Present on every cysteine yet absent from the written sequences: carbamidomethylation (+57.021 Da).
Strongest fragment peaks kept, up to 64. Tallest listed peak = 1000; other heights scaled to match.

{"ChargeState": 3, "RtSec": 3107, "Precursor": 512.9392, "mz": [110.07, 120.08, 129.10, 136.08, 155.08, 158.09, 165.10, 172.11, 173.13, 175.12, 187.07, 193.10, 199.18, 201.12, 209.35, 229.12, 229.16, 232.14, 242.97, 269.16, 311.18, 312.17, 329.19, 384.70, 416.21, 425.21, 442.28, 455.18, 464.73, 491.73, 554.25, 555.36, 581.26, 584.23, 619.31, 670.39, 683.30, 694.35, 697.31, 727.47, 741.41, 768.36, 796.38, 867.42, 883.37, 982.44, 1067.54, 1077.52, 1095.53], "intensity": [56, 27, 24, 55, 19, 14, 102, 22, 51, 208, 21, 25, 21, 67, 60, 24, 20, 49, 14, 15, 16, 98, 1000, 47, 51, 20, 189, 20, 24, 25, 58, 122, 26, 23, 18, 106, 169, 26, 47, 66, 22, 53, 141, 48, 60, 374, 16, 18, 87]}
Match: VSTHEELADLIPGR
Confidence in the match: 0.99
PTMs: none; Formula: C66H109N19O23; Calculated monoisotopic mass: 1535.7944 Da; Intensity explained: 80%; Bonds covered: 10 of 13; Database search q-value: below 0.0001; Species: Amycolatopsis mediterranei; Observed mass: 1535.796 Da
Matched peaks:
| m/z | ion |
|---|---|
| 110.07 | imm. H |
| 155.08 | int(PG) |
| 158.09 | y1-NH3 |
| 165.10 | y3^2 |
| 175.12 | y1 |
| 187.07 | int(AD) |
| 201.12 | int(DL-CO) |
| 229.12 | int(DL) |
| 232.14 | y2 |
| 311.18 | y3-H2O |
| 312.17 | y3-NH3 |
| 329.19 | y3 |
| 425.21 | b4 |
| 442.28 | y4 |
| 455.18 | int(STHE) |
| 491.73 | b9^2 |
| 554.25 | b5 |
| 555.36 | y5 |
| 670.39 | y6 |
| 683.30 | b6 |
| 741.41 | y7 |
| 796.38 | b7 |
| 867.42 | b8 |
| 982.44 | b9 |
| 1067.54 | a10 |
| 1077.52 | b10-H2O |
| 1095.53 | b10 |

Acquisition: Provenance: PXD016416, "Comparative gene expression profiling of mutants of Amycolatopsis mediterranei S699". This one is from Amycolatopsis mediterranei S699. The sample: material: cells. Proteolysis was carried out with trypsin. Spectrometer: Q Exactive.